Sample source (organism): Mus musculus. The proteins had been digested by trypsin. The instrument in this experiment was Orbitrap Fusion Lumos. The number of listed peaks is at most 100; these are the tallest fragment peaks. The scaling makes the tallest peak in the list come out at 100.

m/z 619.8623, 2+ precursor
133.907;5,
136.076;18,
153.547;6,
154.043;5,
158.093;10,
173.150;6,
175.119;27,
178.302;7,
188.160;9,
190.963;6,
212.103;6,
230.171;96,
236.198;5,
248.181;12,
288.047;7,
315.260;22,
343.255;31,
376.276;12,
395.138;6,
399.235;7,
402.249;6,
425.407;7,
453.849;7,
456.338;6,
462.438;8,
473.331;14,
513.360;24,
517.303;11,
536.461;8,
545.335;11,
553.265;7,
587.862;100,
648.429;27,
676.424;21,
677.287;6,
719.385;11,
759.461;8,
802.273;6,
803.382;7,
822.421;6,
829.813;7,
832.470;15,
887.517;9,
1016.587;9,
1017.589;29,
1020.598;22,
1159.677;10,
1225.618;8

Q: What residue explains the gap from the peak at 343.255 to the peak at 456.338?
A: The spacing comes out at 113.083. That corresponds to leucine or isoleucine (L/I), residue mass 113.084.

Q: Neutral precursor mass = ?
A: M = (m/z − 1.00728) × 2 = 1237.710 Da.

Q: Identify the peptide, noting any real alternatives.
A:
#1 (tmt)-ILGYM(ox)QLR | near certain

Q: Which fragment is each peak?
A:
136.076,imm Y
158.093,y1-NH3
175.119,y1
230.171,whole tag
315.260,a1
343.255,b1
399.235,y3-NH3
456.338,b2
513.360,b3
587.862,precursor-CH4SO++
648.429,a4
676.424,b4
719.385,y6-CH4SO
759.461,b5-CH4SO
832.470,y7-CH4SO
887.517,b6-CH4SO

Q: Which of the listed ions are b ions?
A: b1, b2, b3 and b4.

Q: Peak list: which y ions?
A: y1.

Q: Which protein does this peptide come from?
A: NADH-ubiquinone oxidoreductase chain 1 (Mtnd1, P03888), residues 27 to 34; number of other genes with the same peptide: 2.

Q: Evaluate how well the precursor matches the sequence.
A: That is an error of +3.6 ppm, since the calculated m/z is 619.8601.